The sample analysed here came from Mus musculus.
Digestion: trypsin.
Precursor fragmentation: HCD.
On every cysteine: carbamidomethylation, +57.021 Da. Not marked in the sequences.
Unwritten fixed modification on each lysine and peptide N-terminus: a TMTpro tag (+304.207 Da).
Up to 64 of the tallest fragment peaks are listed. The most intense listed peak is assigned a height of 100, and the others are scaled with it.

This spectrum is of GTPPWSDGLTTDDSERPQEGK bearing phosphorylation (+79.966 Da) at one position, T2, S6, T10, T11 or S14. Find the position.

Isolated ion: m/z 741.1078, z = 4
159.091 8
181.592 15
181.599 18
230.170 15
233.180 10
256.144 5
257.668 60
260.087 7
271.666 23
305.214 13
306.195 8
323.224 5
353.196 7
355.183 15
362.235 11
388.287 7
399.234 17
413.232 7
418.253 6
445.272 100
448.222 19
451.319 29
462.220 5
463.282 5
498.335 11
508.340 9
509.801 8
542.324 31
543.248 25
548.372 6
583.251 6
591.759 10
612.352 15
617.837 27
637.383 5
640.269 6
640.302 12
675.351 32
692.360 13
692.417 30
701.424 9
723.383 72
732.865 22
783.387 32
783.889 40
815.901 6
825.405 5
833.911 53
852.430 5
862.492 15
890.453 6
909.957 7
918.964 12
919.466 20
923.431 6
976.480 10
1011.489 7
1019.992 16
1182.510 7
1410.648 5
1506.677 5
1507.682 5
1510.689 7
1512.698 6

Site: T2. Peptide: GT[Phospho]PPWSDGLTTDDSERPQEGK. There is a fit between b2 at 543.248, b3 at 640.302 and y16^2 at 1019.992 and T2, and none between b2 at 543.248, b3 at 640.302 and y16^2 at 1019.992 and S6. T2 accounts for b2 at 543.248, y12^2 at 833.911 and y16^2 at 1019.992, which T10 cannot do. b2 at 543.248, y11^2 at 783.387 and y12^2 at 833.911 will fit T2 but will not fit T11.

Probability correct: 99%
Peak identities: 451.32 [y1] | 508.34 [y2] | 637.38 [y3] | 862.49 [y5] | 509.80 [y6^2] | 617.84 [y8^2] | 675.35 [y9^2] | 732.87 [y10^2] | 783.39 [y11^2] | 833.91 [y12^2] | 890.45 [y13^2] | 918.96 [y14^2] | 976.48 [y15^2] | 1019.99 [y16^2] | 362.24 [b1] | 543.25 [b2] | 640.30 [b3] | 923.43 [b5] | 1182.51 [b8] | 825.41 [y12-NH3^2] | 909.96 [y14-H2O^2] | 1011.49 [y16-NH3^2] | 445.27 [b2-H3PO4] | 542.32 [b3-H3PO4] | 260.09 [int(SDG)] | 583.25 [int(PPWSD)] | 640.27 [int(PPWSDG)] | 159.09 [imm W] | 305.21 [whole tag] | 783.89 [y11^2 M+1] | 919.47 [y14^2 M+1]